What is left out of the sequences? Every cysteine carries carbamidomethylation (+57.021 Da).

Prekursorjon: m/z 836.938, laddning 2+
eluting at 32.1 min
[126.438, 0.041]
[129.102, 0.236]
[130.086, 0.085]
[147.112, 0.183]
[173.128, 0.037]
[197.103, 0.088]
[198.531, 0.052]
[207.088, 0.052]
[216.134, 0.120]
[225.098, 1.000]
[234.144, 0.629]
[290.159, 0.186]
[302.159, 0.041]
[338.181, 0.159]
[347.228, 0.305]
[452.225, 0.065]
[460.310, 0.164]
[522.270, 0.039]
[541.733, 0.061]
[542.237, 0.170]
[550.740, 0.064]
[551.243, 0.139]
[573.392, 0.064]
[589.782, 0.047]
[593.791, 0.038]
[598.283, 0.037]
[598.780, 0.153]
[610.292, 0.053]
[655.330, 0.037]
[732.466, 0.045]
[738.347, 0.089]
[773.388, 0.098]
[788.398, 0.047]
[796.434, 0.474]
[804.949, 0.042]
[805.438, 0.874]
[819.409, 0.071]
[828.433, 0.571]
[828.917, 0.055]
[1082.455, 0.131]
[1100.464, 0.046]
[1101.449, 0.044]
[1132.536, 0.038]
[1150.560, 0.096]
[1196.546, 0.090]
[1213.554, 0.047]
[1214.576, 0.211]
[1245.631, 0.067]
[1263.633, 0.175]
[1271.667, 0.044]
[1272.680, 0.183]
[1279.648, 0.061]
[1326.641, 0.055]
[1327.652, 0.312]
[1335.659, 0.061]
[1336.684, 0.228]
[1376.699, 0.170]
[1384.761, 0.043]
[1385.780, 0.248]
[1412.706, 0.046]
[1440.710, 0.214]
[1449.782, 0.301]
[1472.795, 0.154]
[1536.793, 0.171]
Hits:
- HSLGGGTGAGM[Oxidation]GTLLISK [near certain]
Molecular formula: C70H121N21O24S
Theoretical neutral mass: 1671.8614 Da
Bonds covered: 10 of 17
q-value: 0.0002
Termini: one end was not made by the enzyme
Fragment matches: 129.102 -> y1-H2O; 130.086 -> y1-NH3; 147.112 -> y1; 197.103 -> a2; 207.088 -> b2-H2O; 216.134 -> y2-H2O; 225.098 -> b2; 234.144 -> y2; 338.181 -> b3; 347.228 -> y3; 452.225 -> b5; 460.310 -> y4; 541.733 -> b13-H2O^2+; 550.740 -> b13^2+; 573.392 -> y5; 598.283 -> b14-H2O^2+; 610.292 -> b7; 738.347 -> b9; 828.433 -> precursor-NH3^2+; 1082.455 -> b13-H2O; 1100.464 -> b13; 1213.554 -> b14; 1326.641 -> b15

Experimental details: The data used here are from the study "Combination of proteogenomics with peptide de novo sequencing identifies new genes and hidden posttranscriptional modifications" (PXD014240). The sample analysed here came from Sordaria macrospora. The sample: strain: R19027 (wild type); genotype: wild type; genome: PRJNA391581; material: mycelium; time: 7 days; medium: BMM liquid medium; method: trypsin digestion, pH 8. The proteins had been digested by trypsin.